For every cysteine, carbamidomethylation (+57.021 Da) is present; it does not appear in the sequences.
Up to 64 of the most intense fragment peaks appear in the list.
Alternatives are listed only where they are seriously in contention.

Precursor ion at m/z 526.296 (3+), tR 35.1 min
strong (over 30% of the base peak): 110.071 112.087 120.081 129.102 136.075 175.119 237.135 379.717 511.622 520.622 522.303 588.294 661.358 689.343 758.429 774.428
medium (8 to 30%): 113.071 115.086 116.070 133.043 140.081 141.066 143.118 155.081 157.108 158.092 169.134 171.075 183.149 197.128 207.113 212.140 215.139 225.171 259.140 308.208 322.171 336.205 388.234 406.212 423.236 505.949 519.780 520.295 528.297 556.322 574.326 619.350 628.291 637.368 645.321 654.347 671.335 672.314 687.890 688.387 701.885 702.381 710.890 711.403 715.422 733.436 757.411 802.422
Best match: RLCTGTLPRVFTR (confidence 99%)
Modifications: only the fixed ones; Theoretical neutral mass: 1575.8668 Da; Explained intensity: 56%; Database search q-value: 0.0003; Order not fixed by the main ion series: T4-G5, P8-R9, F11-T12
Labelled peaks: 175.12 y1, 758.43 y6-NH3, 520.62 precursor-NH3+++, 120.08 imm(F), 689.34 b6, 112.09 imm(R-NH3), 379.72 y6-NH3++, 588.29 b5, 774.43 a7, 522.30 y4, 158.09 y1-NH3, 654.35 y11++, 710.89 y12++, 671.34 b6-H2O, 157.11 y1-H2O, 528.30 b9++, 388.23 y6++, 197.13 int TL-H2O, 215.14 int TL, 259.14 y2-NH3, 702.38 y12-NH3++, 672.31 b6-NH3, 701.89 b12++, 406.21 y3-NH3, 520.30 precursor-H2O+++, 423.24 y3, 802.42 b7, 133.04 imm(C(cam)), 574.33 y10++, 519.78 b9-NH3++

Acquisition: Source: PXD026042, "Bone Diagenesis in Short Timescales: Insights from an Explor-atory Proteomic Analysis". This one is from Rattus rattus. Sample conditions: material: limb bone; extract: acid-insoluble guanidine hydrochloride extract. The digestion used trypsin. Source instrument: Q Exactive HF.